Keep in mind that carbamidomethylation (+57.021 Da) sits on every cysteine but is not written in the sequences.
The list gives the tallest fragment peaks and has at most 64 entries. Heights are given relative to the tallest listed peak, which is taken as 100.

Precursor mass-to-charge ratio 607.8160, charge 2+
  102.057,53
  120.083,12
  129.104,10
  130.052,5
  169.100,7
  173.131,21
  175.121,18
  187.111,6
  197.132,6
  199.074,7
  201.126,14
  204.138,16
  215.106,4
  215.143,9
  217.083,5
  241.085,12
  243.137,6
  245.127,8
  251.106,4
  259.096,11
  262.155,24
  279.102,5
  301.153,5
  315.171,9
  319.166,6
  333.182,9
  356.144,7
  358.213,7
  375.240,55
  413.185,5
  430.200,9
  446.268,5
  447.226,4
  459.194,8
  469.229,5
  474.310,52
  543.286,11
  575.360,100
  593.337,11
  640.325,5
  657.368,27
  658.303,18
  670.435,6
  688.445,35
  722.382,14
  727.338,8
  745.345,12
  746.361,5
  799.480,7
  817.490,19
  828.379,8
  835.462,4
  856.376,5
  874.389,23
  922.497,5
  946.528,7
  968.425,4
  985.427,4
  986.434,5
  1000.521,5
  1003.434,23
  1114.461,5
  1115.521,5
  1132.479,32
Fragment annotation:
y6: 657.368
y2: 204.138
Imm-F: 120.083
y5-NH3: 543.286
y1-H2O: 129.104
y4-NH3: 430.200
b4: 459.194
y3: 319.166
a2: 187.111
y3-H2O: 301.153
y9: 1000.521
b2: 215.106
y4: 447.226
Peptide: VDFN[-17.0265]VPLQDGK (40%)

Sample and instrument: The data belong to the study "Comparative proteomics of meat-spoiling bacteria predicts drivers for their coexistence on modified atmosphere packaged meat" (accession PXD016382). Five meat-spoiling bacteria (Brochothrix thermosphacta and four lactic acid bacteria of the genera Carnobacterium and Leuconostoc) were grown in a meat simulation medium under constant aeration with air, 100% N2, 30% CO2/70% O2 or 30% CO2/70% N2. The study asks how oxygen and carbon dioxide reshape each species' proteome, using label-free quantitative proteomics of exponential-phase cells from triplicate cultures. Sample conditions: material: bacterial cells; medium: meat simulation medium; time: exponential growth phase. The digestion used trypsin. The fragmentation method was HCD, and the measurements were made on Q Exactive HF-X.